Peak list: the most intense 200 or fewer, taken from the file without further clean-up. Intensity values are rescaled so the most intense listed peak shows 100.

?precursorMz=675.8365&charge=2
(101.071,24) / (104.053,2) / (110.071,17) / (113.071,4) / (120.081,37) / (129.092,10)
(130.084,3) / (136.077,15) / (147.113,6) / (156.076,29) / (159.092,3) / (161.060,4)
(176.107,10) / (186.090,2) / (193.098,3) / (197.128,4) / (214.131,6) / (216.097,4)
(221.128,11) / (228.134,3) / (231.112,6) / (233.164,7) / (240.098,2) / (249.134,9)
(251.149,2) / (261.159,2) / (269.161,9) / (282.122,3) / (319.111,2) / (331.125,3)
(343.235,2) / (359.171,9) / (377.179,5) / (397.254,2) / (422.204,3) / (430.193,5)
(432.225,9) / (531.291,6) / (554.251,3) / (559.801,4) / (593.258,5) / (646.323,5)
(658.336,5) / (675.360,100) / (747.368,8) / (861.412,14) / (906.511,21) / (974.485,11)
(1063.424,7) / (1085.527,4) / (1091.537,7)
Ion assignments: 156.076: y1, 269.161: y2, 432.225: y3, 531.291: y4, 646.323: y5, 747.368: y6, 861.412: y7, 974.485: y8, 377.179: b3, 251.149: y2-H2O, 422.204: y7-H2O 2+, 1085.527: y9-NH3, 231.112: b2-H2O, 359.171: b3-H2O, 221.128: a2, 216.097: int(NT), 228.134: int(LN), 331.125: int(NTD), 430.193: int(NTDV), 101.071: Q immonium, 110.071: H immonium, 120.081: F immonium, 136.077: Y immonium
Best match: FTQLNTDVYIH
ID confidence: firm
Molecular formula: C62H91N15O19 | Monoisotopic mass: 1349.6616 Da | Backbone bonds with an ion: 8 of 10 | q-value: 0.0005 | Protein match: Zona pellucida sperm-binding protein 3-like (ZP3, A0AAD8D2L1) | Position in protein: 241-251 | Measured neutral mass: 1349.658 Da | Specificity: one end was not made by the enzyme

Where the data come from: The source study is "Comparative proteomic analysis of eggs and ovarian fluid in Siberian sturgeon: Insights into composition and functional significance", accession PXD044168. Origin (species): Acipenser baerii. The protease here was trypsin. Instrument of acquisition: Orbitrap Exploris 480.